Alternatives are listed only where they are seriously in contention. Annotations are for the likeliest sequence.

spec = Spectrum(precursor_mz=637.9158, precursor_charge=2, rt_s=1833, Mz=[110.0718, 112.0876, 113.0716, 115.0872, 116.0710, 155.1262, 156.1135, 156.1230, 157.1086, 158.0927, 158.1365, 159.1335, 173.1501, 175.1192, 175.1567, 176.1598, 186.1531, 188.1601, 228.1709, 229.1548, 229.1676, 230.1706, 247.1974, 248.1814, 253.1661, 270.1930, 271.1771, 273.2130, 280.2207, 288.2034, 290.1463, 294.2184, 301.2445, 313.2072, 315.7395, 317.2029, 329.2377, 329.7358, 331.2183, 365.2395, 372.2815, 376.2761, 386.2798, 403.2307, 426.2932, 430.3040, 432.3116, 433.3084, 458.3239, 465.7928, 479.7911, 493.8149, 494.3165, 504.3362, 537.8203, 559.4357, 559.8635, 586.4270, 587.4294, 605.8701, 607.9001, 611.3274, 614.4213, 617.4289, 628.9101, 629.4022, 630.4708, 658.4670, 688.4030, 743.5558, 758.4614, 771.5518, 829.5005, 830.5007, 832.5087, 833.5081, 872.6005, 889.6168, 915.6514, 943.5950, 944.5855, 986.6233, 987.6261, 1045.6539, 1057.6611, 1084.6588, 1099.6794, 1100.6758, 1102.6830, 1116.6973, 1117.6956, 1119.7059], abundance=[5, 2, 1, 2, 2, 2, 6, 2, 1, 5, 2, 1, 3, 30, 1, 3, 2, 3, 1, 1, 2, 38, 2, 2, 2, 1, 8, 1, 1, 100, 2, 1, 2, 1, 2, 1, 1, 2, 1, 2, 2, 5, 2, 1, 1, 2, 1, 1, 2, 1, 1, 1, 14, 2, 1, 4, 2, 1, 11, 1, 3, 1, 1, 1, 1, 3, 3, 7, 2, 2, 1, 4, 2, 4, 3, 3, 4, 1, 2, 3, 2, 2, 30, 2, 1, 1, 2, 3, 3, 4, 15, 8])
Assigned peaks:
- 175.12: y1+ +R
- 288.20: y2+ +L
- 403.23: y3+ +D
- 688.40: y6+ +ALT
- 587.43: b1+ +(tmt)-K(tmt)
- 658.47: b2+ +A
- 771.55: b3+ +L
- 872.60: b4+ +T
- 987.63: b5+ +D
- 494.32: b5++
- 157.11: y1-H2O+
- 158.09: y1-NH3+
- 270.19: y2-H2O+
- 271.18: y2-NH3+
- 559.44: a1+
- 630.47: a2+
- 743.56: a3+
- 628.91: precursor-H2O++
- 629.40: precursor-NH3++
- 112.09: imm. R-NH3
- 230.17: intact tag
Proposed peptide: (tmt)-K(tmt)ALTDLR, probability 0.98
Modified residues: a TMT 6/10/11-plex tag on the N-terminus and a TMT 6/10/11-plex tag on K1
Molecular formula: C51[13C]8H105N13[15N]2O15
Theoretical neutral mass: 1273.8124 Da
Matched intensity: 64%
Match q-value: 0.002
From protein: Titin (Ttn, A2ASS6)
Location: 23496-23502
Observed mass: 1273.817 Da
Stretches of unproven order: none

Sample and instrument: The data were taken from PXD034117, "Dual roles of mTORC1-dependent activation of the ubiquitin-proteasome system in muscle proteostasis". Species: Mus musculus. Sample details: material: skeletal muscle. Protein cleavage by trypsin. Data acquired on Q Exactive HF.